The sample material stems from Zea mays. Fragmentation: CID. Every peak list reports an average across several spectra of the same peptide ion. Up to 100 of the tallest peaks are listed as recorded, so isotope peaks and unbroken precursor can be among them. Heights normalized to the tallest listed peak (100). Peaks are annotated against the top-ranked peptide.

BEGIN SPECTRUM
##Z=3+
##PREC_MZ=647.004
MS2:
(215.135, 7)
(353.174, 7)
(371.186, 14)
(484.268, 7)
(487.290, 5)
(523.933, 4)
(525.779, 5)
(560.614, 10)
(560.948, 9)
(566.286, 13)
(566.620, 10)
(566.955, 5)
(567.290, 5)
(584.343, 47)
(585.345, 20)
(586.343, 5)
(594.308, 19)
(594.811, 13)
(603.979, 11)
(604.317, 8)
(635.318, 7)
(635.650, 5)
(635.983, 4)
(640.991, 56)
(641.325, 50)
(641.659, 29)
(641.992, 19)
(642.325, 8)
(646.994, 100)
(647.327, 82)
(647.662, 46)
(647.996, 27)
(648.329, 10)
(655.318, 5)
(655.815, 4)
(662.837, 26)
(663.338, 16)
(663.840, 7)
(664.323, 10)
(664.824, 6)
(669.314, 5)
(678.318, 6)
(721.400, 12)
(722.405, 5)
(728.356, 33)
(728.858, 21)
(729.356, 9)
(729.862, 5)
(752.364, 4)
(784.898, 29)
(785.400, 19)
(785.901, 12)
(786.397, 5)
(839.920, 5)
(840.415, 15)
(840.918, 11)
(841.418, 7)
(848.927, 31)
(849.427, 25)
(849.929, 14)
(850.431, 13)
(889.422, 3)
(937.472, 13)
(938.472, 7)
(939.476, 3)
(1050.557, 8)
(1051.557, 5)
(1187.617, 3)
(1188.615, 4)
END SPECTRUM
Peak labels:
487.290 → y4
584.343 → y5 +P
721.400 → y6 +H
937.472 → y8 +SE
1050.557 → y9 +L
525.779 → y9^2+
1187.617 → y10 +H
594.308 → y10^2+
662.837 → y11^2+ +H
728.356 → y12^2+ +M
784.898 → y13^2+ +I
848.927 → y14^2+ +Q
566.286 → y14^3+
603.979 → y15^3+ +I
371.186 → b3 +EIQ
484.268 → b4 +I
752.364 → b6 +MH
889.422 → b7 +H
678.318 → b11^2+
839.920 → y14-18^2+
840.415 → y14-17^2+
353.174 → b3-18
669.314 → b11-18^2+
215.135 → a2
640.991 → precursor-18^3+
646.994 → precursor^3+
566.620 → y14^3+ isotope
566.955 → y14^3+ 2nd isotope
567.290 → y14^3+ 3rd isotope
585.345 → y5 isotope
586.343 → y5 2nd isotope
594.811 → y10^2+ isotope
604.317 → y15^3+ isotope
641.325 → precursor-18^3+ isotope
641.659 → precursor-18^3+ 2nd isotope
641.992 → precursor-18^3+ 3rd isotope
647.327 → precursor^3+ isotope
647.662 → precursor^3+ 2nd isotope
647.996 → precursor^3+ 3rd isotope
663.338 → y11^2+ isotope
663.840 → y11^2+ 2nd isotope
722.405 → y6 isotope
728.858 → y12^2+ isotope
729.356 → y12^2+ 2nd isotope
729.862 → y12^2+ 3rd isotope
785.400 → y13^2+ isotope
785.901 → y13^2+ 2nd isotope
786.397 → y13^2+ 3rd isotope
840.918 → y14-17^2+ isotope
841.418 → y14-17^2+ 2nd isotope
849.427 → y14^2+ isotope
849.929 → y14^2+ 2nd isotope
850.431 → y14^2+ 3rd isotope
938.472 → y8 isotope
939.476 → y8 2nd isotope
1051.557 → y9 isotope
1188.615 → y10 isotope
Candidates:
- EIQIMHHLSEHPNVVR (very high)
Mods: none | Backbone bonds with an ion: 11 of 15